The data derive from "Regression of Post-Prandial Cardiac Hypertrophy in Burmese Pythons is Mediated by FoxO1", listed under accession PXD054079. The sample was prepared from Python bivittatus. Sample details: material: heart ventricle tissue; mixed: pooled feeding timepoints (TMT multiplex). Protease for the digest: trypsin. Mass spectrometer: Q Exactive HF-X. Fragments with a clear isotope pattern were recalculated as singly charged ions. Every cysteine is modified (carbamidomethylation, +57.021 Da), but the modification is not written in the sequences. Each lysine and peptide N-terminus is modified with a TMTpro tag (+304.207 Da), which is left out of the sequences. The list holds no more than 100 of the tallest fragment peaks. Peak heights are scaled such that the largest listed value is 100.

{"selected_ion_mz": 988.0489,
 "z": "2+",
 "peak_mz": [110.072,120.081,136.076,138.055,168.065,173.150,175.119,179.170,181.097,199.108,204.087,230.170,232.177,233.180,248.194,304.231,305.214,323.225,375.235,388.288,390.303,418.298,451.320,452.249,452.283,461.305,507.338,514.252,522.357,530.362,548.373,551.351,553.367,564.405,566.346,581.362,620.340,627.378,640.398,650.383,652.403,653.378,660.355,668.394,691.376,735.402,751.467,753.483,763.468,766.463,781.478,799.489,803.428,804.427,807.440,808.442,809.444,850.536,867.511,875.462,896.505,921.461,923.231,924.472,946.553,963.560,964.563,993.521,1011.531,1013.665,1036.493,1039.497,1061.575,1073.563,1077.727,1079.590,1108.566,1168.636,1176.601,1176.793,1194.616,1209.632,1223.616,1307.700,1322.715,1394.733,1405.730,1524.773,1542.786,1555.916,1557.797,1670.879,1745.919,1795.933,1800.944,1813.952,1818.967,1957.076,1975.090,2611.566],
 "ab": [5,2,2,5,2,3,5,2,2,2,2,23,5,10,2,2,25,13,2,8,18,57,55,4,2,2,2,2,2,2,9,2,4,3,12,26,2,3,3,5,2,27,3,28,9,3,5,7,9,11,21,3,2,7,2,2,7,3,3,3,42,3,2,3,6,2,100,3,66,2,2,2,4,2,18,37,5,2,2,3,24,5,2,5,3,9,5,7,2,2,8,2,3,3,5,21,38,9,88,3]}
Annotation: 451.320 (y_1) | 566.346 (y_2) | 653.378 (y_3) | 766.463 (y_4) | 867.511 (y_5) | 964.563 (y_6) | 1079.590 (y_7) | 1194.616 (y_8) | 1307.700 (y_9) | 1394.733 (y_10) | 1557.797 (y_11) | 418.298 (b_1) | 581.362 (b_2) | 668.394 (b_3) | 781.478 (b_4) | 896.505 (b_5) | 1011.531 (b_6) | 1209.632 (b_8) | 1322.715 (b_9) | 1524.773 (b_11) | 946.553 (y_6-H2O) | 1061.575 (y_7-H2O) | 1176.601 (y_8-H2O) | 650.383 (b_3-H2O) | 763.468 (b_4-H2O) | 993.521 (b_6-H2O) | 390.303 (a_1) | 553.367 (a_2) | 640.398 (a_3) | 753.483 (a_4) | 1975.090 (p) | 181.097 (int PT-H2O) | 199.108 (int PT) | 514.252 (int PTLSD) | 136.076 (imm(Y)) | 305.214 (intact tag)
Sequence: LYSLN[Deamidated]DPTLSDK (high, 99%)
Precursor mass error: +1.3 ppm
Intensity explained: 70%
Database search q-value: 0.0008
Taxon: Python bivittatus
Residues whose order the peaks leave open: none